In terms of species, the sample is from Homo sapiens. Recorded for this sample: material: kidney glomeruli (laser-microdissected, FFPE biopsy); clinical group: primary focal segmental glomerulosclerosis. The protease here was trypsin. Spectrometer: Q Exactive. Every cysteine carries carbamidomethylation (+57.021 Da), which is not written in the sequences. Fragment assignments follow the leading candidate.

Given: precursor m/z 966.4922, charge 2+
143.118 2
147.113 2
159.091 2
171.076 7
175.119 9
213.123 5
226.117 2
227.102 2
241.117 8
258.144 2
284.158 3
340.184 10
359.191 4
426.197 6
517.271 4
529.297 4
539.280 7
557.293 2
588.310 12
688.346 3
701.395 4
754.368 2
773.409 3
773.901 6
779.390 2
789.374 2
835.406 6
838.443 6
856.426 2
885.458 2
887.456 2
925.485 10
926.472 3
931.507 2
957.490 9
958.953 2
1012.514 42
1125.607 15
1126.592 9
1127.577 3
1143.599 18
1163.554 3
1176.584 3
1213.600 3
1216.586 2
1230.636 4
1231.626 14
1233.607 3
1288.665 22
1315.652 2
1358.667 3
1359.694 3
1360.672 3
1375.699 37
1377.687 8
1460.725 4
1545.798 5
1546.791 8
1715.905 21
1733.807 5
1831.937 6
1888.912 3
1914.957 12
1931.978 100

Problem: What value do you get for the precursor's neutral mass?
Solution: With 1.00728 as the proton mass, (m/z − 1.00728) × 2 = 1930.970 Da.

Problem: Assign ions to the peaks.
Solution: parent = 1931.978 | y9 = 1012.514 | y12 = 1375.699 | y11 = 1288.665 | y16 = 1715.905 | y10 = 1125.607 | y5 = 588.310 | y8 = 925.485 | y1 = 175.119 | parent-18^2 = 957.490 | y14 M+1 = 1546.791 | b6-18 = 539.280 | b5-18 = 426.197 | y7 = 838.443 | y14 = 1545.798 | y4 = 517.271 | a6 = 529.297 | y6 = 701.395 | b12-18 = 1213.600 | y12-17 = 1358.667 | y12^2 = 688.346 | y14^2 = 773.409 | GLS internal = 258.144 | b6 = 557.293 | b8-18 = 789.374

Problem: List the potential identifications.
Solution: TDGLGLSYLSSHIANVER
Estimated confidence: 0.99

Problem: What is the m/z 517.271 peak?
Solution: The peak at m/z 517.271 belongs to y4, i.e. the last 4 residues (NVER), charge 1+.

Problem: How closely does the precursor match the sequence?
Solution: m/z calculated: 966.4947. Resulting error: -2.6 ppm.